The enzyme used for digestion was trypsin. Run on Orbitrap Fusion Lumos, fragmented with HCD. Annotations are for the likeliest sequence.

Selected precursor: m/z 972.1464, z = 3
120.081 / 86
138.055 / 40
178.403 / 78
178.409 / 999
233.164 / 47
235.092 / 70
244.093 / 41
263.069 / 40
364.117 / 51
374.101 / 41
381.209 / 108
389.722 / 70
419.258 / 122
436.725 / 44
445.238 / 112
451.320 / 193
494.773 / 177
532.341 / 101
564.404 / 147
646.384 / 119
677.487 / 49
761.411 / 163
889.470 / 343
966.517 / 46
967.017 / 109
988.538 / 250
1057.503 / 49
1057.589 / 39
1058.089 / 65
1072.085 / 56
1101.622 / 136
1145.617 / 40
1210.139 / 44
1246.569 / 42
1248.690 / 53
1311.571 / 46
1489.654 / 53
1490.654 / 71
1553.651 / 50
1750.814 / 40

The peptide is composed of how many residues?
A total of 22 residues.

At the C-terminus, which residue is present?
Aspartate, symbol D.

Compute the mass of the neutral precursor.
It is 2913.417 Da, since (m/z − 1.00728) × 3 gives that value.

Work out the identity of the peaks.
b5	889.470
b6	988.538
b4	761.411
b7	1101.622
b1	419.258
b3	646.384
b2	532.341
immonium F	120.081
y13-CH4SO 13C	1490.654
y2	235.092
y13-CH4SO	1489.654
b8	1248.690
y3-H2O	364.117
y13	1553.651
b14^2+	966.517
y11-CH4SO	1246.569

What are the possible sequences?
(+304.21)-NLNDQVLFIDQGNRPLFEDM(+15.99)TD (almost certain, 98%)

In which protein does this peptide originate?
Interleukin-18 (IL18, Q14116), residues 50 to 71.

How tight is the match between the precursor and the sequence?
Error +1.2 ppm vs. calculated m/z 972.1453.

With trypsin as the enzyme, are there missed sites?
None present.

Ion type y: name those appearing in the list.
y2 and y13.